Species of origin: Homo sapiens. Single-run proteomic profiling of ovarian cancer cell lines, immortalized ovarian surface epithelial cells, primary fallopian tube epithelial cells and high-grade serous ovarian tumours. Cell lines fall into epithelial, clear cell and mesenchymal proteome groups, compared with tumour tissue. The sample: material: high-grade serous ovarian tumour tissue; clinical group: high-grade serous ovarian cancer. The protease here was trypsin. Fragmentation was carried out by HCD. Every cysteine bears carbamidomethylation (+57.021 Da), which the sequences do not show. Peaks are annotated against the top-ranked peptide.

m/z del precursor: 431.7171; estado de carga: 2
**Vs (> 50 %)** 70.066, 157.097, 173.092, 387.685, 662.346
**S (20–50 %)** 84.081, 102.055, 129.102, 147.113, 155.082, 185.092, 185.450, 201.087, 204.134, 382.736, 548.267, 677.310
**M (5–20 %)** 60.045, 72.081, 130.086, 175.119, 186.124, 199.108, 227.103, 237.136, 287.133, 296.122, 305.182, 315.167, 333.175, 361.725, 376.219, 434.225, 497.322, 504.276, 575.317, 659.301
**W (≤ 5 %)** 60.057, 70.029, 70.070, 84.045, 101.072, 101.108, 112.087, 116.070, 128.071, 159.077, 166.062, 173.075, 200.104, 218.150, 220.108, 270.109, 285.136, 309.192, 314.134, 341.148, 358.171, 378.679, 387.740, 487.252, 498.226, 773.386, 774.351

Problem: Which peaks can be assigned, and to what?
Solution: 147.113 [y1]; 218.150 [y2]; 305.182 [y3]; 376.219 [y4]; 504.276 [y5]; 575.317 [y6]; 662.346 [y7]; 201.087 [b2]; 129.102 [y1-18]; 130.086 [y1-17]; 487.252 [y5-17]; 773.386 [y8-18]; 387.685 [y8-17^2]; 270.109 [b3-18]; 341.148 [b4-18]; 173.092 [a2]; 287.133 [int. SAQ]; 358.171 [int. SAQA]; 60.045 [imm S]; 84.045 [imm E-18]; 84.081 [imm K-17]; 101.072 [imm Q]; 101.108 [imm K]; 102.055 [imm E]

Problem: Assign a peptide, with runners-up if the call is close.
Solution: AESAQASAK (prob. 99%)

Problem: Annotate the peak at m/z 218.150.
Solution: m/z 218.150 = y2; the last 2 residues (AK), charge 1+.

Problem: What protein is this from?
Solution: Guanylate-binding protein 1 (GBP1, P32455), residues 496 to 504 (not unique: other genes encoding it, 1).

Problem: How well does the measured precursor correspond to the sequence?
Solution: The theoretical value, m/z 431.7169, yields a relative error of +0.5 ppm.

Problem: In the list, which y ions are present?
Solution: y1, y2, y3, y4, y5, y6 and y7.